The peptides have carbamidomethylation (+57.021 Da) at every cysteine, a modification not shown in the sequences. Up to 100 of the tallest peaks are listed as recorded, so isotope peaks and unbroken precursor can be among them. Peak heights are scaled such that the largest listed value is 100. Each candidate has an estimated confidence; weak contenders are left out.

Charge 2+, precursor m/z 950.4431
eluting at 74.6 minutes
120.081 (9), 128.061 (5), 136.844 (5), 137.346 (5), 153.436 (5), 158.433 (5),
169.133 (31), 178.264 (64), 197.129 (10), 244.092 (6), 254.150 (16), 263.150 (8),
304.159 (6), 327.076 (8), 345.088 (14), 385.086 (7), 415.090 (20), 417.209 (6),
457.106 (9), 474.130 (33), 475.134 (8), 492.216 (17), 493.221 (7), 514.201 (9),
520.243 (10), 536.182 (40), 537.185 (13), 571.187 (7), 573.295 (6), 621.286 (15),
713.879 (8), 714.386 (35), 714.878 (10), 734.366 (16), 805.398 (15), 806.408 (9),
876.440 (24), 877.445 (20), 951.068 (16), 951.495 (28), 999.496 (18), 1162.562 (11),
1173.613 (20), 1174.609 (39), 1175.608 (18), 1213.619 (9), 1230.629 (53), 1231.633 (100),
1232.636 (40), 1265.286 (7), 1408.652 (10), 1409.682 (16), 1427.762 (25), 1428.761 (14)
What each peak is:
m/z 304.159: y2 +ER
m/z 520.243: y4 +SE
m/z 621.286: y5 +T
m/z 734.366: y6 +L
m/z 805.398: y7 +A
m/z 876.440: y8 +A
m/z 1173.613: y11 +PSI
m/z 1230.629: y12 +G
m/z 713.879: y14++ +PV
m/z 345.088: b3 +CSN[-17.0265]
m/z 474.130: b4 +E
m/z 571.187: b5 +P
m/z 1213.619: y12-NH3
m/z 327.076: b3-H2O
m/z 457.106: b4-NH3
m/z 254.150: internal-PVG
m/z 475.134: b4 iso1
m/z 806.408: y7 iso1
m/z 877.445: y8 iso1
Candidate: CSN[-17.0265]EPVGPSIAALTSEER
Certainty: likely
Precursor neutral mass: 1898.872 Da

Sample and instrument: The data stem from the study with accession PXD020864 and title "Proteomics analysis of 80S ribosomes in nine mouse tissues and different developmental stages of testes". Species sampled: Mus musculus. The sample: material: kidney; time: adult; extract: 80S ribosome (monosome) proteins. The digest was prepared with trypsin. Instrument: Orbitrap Fusion Lumos (fragmentation by HCD).